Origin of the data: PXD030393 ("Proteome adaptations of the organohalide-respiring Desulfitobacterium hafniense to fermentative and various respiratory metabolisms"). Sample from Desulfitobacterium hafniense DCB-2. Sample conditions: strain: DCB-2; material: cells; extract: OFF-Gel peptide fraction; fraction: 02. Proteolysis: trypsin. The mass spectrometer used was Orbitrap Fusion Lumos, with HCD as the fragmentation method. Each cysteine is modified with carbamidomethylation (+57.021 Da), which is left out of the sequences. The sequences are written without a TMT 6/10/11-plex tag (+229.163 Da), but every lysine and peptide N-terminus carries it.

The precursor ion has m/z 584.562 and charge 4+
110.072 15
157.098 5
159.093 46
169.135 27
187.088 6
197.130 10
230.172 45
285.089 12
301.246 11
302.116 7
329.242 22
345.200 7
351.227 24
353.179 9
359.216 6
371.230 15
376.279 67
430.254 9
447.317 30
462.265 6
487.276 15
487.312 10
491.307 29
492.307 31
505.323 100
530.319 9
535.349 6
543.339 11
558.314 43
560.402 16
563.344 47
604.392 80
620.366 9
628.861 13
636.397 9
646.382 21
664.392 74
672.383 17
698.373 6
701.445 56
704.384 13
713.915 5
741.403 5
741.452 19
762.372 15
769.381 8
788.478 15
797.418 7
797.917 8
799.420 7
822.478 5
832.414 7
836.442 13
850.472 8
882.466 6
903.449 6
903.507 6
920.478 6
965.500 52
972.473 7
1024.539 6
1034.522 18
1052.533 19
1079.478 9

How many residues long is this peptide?
18 residues long.

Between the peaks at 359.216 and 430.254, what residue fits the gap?
Gap of 71.038 observed, consistent with residue mass 71.037 for alanine (A).

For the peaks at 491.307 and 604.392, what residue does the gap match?
The match is leucine or isoleucine (L/I): gap 113.085, residue mass 113.084.

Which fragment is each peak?
y1+ at 376.279 | y2+ at 491.307 | y3+ at 604.392 | y4+ at 741.452 | y4++ at 371.230 | y9++ at 628.861 | y11++ at 713.915 | b1+ at 359.216 | b2+ at 430.254 | b3+ at 487.276 | b4+ at 558.314 | b6+ at 762.372 | b6-CH4SO+ at 698.373 | a4+ at 530.319 | immonium H at 110.072 | whole tag at 230.172

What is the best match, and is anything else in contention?
EAGAM(ox)GM(ox)GISLDSLHIDK
Probability: 99%
Lower-ranked matches: n/a

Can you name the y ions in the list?
y1, y2, y3, y4, y9 and y11.

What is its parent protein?
Radical SAM domain protein (Dhaf_3350, B8G2L8), residues 96 to 113.